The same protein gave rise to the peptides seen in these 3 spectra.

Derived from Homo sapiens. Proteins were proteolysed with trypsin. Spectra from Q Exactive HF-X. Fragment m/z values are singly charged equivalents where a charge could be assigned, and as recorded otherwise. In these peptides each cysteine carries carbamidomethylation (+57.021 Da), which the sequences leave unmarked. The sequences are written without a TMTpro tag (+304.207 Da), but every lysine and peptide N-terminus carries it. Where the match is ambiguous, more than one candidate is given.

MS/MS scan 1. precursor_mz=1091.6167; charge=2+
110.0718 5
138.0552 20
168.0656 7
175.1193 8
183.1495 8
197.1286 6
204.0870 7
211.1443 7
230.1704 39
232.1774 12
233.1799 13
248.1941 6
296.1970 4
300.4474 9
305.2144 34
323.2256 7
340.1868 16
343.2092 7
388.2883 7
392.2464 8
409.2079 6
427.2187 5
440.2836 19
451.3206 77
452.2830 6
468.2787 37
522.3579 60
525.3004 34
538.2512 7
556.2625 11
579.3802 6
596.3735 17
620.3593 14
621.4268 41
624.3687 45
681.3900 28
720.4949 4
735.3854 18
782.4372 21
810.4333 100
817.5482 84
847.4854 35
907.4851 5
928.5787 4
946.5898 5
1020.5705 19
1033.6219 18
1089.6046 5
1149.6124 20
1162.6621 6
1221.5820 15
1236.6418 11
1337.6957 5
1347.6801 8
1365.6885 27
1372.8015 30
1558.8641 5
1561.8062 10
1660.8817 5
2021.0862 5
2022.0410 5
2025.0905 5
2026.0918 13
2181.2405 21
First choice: YGVGEPLESEPVVAK
Estimated confidence: confident
Alternatives: none close
Ion assignments:
  451.32 y1
  522.36 y2
  621.43 y3
  720.49 y4
  817.55 y5
  946.59 y6
  1033.62 y7
  1162.66 y8
  1372.80 y10
  1558.86 y12
  468.28 b1
  525.30 b2
  624.37 b3
  681.39 b4
  810.43 b5
  907.49 b6
  1020.57 b7
  1149.61 b8
  1236.64 b9
  1365.69 b10
  1561.81 b12
  1660.88 b13
  928.58 y6-18
  1347.68 b10-18
  440.28 a1
  596.37 a3
  782.44 a5
  1337.70 a10
  183.15 internal-PL-28
  197.13 internal-PV
  211.14 internal-PL
  296.20 internal-PVV
  340.19 internal-EPL
  427.22 internal-PLES
  556.26 internal-PLESE
  305.21 intact tag

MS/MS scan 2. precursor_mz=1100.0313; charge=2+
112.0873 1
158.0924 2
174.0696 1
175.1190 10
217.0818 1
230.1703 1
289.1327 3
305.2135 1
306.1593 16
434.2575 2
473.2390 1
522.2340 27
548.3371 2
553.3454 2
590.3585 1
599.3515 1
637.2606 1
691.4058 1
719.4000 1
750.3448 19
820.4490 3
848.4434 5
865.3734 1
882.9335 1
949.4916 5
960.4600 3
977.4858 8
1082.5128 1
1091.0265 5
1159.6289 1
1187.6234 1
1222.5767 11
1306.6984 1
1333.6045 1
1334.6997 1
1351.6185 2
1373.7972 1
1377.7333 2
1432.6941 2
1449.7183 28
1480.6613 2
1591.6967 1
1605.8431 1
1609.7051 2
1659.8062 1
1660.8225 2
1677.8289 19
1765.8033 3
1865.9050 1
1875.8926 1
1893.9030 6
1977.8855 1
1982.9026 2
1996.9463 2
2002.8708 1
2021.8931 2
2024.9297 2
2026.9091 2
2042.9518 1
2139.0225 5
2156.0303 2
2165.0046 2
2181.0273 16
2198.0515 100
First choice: EREEEPLFDIDSEMR
Estimated confidence: confident
Alternatives: none close
Ion assignments:
  175.12 y1
  306.16 y2
  522.23 y4
  637.26 y5
  750.34 y6
  865.37 y7
  1222.58 y10
  1351.62 y11
  1480.66 y12
  1609.71 y13
  1765.80 y14
  434.26 b1
  590.36 b2
  719.40 b3
  848.44 b4
  977.49 b5
  1187.62 b7
  1334.70 b8
  1449.72 b9
  1677.83 b11
  882.93 b12^2+
  1893.90 b13
  2024.93 b14
  158.09 y1-17
  289.13 y2-17
  1333.60 y11-18
  1591.70 y13-18
  960.46 b5-17
  1432.69 b9-17
  1659.81 b11-18
  1875.89 b13-18
  691.41 a3
  820.45 a4
  949.49 a5
  1159.63 a7
  1306.70 a8
  1865.91 a13
  1996.95 a14
  1091.03 precursor-18^2+
  217.08 internal-SE
  473.24 internal-PLFD
  112.09 immonium R-17
  305.21 intact tag
  1660.82 b11-18 iso1

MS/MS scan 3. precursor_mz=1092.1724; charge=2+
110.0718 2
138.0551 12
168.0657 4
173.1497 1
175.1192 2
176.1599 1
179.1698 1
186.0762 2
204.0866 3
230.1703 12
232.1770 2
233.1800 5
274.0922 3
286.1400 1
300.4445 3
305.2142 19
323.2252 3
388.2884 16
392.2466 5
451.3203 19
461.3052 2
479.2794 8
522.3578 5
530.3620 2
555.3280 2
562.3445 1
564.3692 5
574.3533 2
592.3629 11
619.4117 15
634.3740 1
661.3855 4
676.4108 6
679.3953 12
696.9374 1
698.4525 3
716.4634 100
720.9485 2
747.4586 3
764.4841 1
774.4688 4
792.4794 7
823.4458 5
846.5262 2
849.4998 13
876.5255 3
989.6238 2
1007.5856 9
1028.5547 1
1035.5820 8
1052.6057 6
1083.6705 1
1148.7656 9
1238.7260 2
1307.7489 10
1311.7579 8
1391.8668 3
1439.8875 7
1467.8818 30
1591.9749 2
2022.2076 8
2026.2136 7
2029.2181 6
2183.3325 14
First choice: SSISLGWKPPAK
Estimated confidence: confident
Alternatives: none close
Ion assignments:
  451.32 y1
  522.36 y2
  619.41 y3
  716.46 y4
  1148.77 y5
  1391.87 y7
  1591.97 y9
  392.25 b1
  479.28 b2
  592.36 b3
  679.40 b4
  792.48 b5
  849.50 b6
  1035.58 b7
  1467.88 b8
  698.45 y4-18
  574.35 b3-18
  661.39 b4-18
  774.47 b5-18
  564.37 a3
  764.48 a5
  1007.59 a7
  1439.89 a8
  2183.33 precursor
  530.36 internal-KP
  676.41 internal-GWK
  305.21 intact tag

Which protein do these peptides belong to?
Titin (TTN, Q8WZ42).